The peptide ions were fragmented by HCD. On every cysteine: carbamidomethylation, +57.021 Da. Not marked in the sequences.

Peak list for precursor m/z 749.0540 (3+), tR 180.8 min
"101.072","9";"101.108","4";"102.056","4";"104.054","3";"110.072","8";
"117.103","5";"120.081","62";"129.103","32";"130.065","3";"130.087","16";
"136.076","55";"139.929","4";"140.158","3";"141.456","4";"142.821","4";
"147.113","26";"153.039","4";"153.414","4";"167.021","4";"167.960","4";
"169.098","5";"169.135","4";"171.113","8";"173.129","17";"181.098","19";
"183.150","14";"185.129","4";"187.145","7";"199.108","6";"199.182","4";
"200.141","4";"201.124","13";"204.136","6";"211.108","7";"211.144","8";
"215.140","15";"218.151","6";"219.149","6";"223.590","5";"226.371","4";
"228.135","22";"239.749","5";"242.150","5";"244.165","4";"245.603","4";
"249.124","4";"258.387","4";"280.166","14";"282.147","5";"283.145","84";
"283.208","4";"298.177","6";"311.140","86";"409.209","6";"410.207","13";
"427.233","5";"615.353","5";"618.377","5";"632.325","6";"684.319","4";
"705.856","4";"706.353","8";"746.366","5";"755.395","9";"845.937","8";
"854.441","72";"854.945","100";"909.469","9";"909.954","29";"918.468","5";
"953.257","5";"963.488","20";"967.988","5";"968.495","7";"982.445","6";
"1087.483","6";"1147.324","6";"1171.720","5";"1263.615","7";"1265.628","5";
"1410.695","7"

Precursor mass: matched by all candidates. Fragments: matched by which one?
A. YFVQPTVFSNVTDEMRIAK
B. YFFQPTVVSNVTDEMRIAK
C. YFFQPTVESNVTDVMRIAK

Answer: A
How many b and y ions does each candidate match? 14 for A, 8 for B and 5 for C.

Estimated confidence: 99%
Interpreted peaks: 101.072 (immonium Q), 101.108 (immonium K), 102.056 (immonium E), 104.054 (immonium M), 120.081 (immonium F), 129.103 (y1-H2O), 130.087 (y1-NH3), 136.076 (immonium Y), 147.113 (y1), 171.113 (internal-PT-CO), 181.098 (internal-PT-H2O), 185.129 (internal-IA), 199.108 (internal-PT), 200.141 (y2-H2O), 201.124 (y2-NH3), 218.151 (y2), 228.135 (internal-VQ), 280.166 (internal-PTV-H2O), 283.145 (a2), 298.177 (internal-PTV), 311.140 (b2), 410.207 (b3), 618.377 (y5), 632.325 (y11^2), 705.856 (y12^2), 755.395 (y13^2), 845.937 (y15-NH3^2), 854.441 (y15^2), 854.945 (y15^2 isotope), 909.469 (y16-H2O^2), 909.954 (y16-NH3^2), 918.468 (y16^2), 963.488 (y8), 967.988 (y17^2), 968.495 (y17^2 isotope), 1263.615 (y11), 1265.628 (b11-NH3), 1410.695 (y12)